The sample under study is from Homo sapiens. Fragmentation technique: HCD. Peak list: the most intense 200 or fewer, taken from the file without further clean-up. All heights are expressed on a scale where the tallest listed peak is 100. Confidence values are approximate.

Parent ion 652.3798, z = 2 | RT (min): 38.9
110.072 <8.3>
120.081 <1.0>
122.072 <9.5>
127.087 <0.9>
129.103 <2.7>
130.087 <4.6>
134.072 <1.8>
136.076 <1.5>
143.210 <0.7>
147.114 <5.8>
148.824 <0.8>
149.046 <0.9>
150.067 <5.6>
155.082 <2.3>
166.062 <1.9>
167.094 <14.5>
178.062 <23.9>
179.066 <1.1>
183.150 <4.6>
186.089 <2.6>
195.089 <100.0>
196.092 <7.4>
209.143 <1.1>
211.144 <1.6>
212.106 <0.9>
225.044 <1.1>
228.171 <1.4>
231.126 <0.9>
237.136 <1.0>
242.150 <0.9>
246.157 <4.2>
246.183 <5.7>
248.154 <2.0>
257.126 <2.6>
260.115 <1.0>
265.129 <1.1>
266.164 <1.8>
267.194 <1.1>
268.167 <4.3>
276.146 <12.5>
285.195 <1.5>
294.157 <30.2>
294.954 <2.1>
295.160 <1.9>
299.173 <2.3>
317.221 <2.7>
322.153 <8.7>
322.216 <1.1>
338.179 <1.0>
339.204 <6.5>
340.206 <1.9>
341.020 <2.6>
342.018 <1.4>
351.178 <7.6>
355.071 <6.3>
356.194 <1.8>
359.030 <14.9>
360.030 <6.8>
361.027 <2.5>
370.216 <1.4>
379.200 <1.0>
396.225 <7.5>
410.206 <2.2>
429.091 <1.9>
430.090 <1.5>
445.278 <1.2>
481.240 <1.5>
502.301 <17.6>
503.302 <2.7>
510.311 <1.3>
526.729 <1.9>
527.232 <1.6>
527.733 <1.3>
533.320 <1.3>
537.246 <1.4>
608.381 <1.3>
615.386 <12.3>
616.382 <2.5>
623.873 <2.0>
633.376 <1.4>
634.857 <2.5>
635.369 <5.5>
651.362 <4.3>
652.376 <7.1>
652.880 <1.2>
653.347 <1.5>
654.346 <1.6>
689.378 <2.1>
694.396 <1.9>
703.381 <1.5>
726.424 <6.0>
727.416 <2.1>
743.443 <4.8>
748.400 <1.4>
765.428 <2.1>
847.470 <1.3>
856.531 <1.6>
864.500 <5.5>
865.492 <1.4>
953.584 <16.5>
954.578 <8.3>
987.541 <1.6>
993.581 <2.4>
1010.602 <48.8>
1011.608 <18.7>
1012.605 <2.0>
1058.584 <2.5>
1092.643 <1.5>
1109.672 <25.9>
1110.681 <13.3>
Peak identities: 195.089: b2, 1010.602: y10, 294.157: b3, 1109.672: y11, 1011.608: y10 isotope, 502.301: y5, 953.584: y9, 167.094: a2, 1110.681: y11 isotope, 276.146: b3-H2O, 615.386: y6, 110.072: Imm-H, 351.178: b4, 396.225: internal GPLQ, 196.092: b2 isotope, 652.376: precursor++, 339.204: internal PLQ, 726.424: y7-NH3, 147.114: y1, 246.183: y2, 743.443: y7, 183.150: internal PL-CO, 130.087: y1-NH3, 268.167: internal GPL, 129.103: y1-H2O, 503.302: y5 isotope, 317.221: y3, 186.089: internal GQ, 257.126: internal GQA, 1058.584: b11, 993.581: y10-NH3, 155.082: internal GP, 299.173: internal QIG, 689.378: b7, 623.873: y12++, 1012.605: y10 2nd isotope, 295.160: b3 isotope, 340.206: internal PLQ isotope, 266.164: a3, 356.194: internal GQAV, 987.541: b10, 211.144: internal PL, 856.531: y8, 1092.643: y11-NH3, 228.171: y2-H2O, 652.880: precursor++ isotope, 445.278: y4, 209.143: internal HV-CO, 237.136: internal HV, 242.150: internal LQ, 127.087: internal GP-CO
Match: GHVGPLQIGQAVK
Assignment confidence: 0.99
Modifications: none; Molecular formula: C58H98N18O16; Calculated monoisotopic mass: 1302.7408 Da; Precursor error: +3.2 ppm; Backbone bonds with an ion: 12 of 12; Observed mass: 1302.745 Da